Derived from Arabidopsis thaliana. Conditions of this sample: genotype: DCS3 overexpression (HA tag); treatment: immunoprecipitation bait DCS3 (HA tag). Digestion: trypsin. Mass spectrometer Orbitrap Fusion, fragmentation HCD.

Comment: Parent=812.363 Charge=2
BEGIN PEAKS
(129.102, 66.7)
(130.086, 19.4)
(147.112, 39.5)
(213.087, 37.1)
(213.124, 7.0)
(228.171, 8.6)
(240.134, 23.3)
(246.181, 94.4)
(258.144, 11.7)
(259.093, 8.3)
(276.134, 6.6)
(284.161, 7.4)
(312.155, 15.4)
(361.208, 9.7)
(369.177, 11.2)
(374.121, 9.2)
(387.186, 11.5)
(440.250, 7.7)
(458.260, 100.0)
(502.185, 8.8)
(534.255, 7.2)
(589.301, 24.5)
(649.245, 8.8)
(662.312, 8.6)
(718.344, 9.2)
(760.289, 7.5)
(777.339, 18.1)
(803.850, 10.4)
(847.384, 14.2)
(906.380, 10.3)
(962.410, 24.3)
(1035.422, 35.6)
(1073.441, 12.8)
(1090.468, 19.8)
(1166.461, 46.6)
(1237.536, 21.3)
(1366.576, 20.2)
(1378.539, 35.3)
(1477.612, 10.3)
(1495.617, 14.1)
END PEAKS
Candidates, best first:
  KEEFQDEEMPDVK | 99%
Elemental formula: C69H106N16O27S
Theoretical neutral mass: 1622.7134 Da
Explained intensity: 95%
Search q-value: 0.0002
Precursor neutral mass: 1622.711 Da
Annotation: y1 = 147.11; y2 = 246.18; y3 = 361.21; y4 = 458.26; y5 = 589.30; y6 = 718.34; y7 = 847.38; y8 = 962.41; y9 = 1090.47; y10 = 1237.54; y11 = 1366.58; y12 = 1495.62; b2 = 258.14; b3 = 387.19; b4 = 534.26; b5 = 662.31; b6 = 777.34; b7 = 906.38; b8 = 1035.42; b9 = 1166.46; b11 = 1378.54; b12 = 1477.61; y1-H2O = 129.10; y1-NH3 = 130.09; y2-H2O = 228.17; y4-H2O = 440.25; y9-NH3 = 1073.44; b2-H2O = 240.13; b3-H2O = 369.18; p-NH3++ = 803.85; int(PD) = 213.09; int(EE) = 259.09; int(FQ) = 276.13; int(PDV) = 312.16; int(DEE) = 374.12